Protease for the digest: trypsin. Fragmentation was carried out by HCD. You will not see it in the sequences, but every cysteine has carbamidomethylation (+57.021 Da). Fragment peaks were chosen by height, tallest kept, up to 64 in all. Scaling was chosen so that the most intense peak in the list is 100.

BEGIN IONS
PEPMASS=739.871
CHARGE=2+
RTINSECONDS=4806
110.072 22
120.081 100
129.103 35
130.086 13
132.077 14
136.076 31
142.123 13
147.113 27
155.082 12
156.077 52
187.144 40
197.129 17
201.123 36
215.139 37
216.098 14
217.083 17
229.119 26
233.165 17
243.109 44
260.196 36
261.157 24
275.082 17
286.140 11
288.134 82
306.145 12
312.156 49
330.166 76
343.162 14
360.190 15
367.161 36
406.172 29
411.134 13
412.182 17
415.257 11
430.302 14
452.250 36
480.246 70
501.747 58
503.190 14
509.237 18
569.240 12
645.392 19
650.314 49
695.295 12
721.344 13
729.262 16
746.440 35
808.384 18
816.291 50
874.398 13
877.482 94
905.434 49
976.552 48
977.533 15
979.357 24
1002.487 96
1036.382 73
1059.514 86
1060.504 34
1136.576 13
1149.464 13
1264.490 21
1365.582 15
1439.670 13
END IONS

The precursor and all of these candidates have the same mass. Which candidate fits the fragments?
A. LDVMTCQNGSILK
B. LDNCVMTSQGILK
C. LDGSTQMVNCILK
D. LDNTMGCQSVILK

B - LDNCVMTSQGILK. The b and y ion matches total 3 for A, 11 for B, 4 for C and 5 for D.

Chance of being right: 99%
Ion assignments: 129.103 (y1-H2O); 130.086 (y1-NH3); 147.113 (y1); 201.123 (a2); 229.119 (b2); 260.196 (y2); 343.162 (b3); 430.302 (y4); 503.190 (b4); 645.392 (y6); 746.440 (y7); 877.482 (y8); 976.552 (y9); 1136.576 (y10)